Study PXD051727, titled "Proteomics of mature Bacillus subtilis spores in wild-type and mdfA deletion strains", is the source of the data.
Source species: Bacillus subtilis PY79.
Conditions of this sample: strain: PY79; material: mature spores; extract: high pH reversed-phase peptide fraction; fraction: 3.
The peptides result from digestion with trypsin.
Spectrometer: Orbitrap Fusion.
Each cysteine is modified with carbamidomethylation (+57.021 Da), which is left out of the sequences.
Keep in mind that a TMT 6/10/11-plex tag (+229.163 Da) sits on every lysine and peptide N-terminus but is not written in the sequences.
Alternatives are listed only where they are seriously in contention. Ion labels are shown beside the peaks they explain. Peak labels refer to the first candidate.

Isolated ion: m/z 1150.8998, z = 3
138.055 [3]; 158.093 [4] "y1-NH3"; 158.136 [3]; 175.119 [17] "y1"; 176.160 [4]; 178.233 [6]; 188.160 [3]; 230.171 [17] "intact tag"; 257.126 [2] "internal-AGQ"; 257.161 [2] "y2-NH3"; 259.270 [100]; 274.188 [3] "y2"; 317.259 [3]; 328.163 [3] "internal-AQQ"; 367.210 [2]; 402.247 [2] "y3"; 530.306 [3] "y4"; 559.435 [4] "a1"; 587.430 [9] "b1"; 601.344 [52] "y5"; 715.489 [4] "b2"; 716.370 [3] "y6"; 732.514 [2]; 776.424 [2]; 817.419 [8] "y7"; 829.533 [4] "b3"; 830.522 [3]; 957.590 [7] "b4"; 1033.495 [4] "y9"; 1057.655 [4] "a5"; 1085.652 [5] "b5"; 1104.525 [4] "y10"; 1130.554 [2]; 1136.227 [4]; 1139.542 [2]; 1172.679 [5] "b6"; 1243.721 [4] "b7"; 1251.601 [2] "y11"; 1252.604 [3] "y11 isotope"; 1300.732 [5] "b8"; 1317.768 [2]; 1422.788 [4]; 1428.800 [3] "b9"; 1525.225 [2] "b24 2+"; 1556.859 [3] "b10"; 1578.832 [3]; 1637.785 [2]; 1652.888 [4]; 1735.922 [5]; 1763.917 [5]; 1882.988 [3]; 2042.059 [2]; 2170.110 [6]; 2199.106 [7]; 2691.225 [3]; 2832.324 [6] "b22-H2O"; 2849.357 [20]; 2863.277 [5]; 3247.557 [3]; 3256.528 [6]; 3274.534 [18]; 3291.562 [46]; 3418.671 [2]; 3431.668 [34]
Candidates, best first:
- KQNQQSAGQQGQFGTEFASETDAQQVR with an aluminium ion in place of three protons (+23.958 Da); the site is not settled: 90%
From protein: Small, acid-soluble spore protein gamma-type (sspE, P07784)
Protein positions: 44-70
Organism: Bacillus subtilis